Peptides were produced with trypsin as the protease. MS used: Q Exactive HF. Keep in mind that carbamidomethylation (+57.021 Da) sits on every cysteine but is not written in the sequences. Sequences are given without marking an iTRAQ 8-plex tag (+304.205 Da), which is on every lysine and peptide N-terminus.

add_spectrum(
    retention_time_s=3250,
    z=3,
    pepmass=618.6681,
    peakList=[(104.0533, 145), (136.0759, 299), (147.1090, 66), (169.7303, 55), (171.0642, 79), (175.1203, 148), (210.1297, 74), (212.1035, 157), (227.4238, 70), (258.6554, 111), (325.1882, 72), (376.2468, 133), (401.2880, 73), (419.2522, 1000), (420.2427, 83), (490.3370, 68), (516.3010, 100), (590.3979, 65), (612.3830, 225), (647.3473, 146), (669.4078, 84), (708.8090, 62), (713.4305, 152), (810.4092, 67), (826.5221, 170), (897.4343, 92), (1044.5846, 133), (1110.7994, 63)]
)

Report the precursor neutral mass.
M = (m/z − 1.00728) × 3 = 1852.982 Da.

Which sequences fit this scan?
NPMYSMITPNILR
Match confidence: 99%

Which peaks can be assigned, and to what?
y1 = 175.12, y3 = 401.29, y5 = 612.38, y6 = 713.43, y7 = 826.52, y9 = 1044.58, b1 = 419.25, b2 = 516.30, b3 = 647.35, b4 = 810.41, b5 = 897.43, int(PN) = 212.10, int(PNI) = 325.19, imm. M = 104.05, imm. Y = 136.08

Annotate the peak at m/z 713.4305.
m/z 713.4305 is y6: the last 6 residues (TPNILR), charge 1+.

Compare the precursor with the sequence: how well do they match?
m/z (calc) = 618.6688; error = -1.2 ppm.

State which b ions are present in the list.
b1, b2, b3, b4 and b5.

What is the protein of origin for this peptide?
Complement C3 (C3, Q2UVX4, Bos taurus), residues 23 to 35 (other genes whose proteins hold it: 1).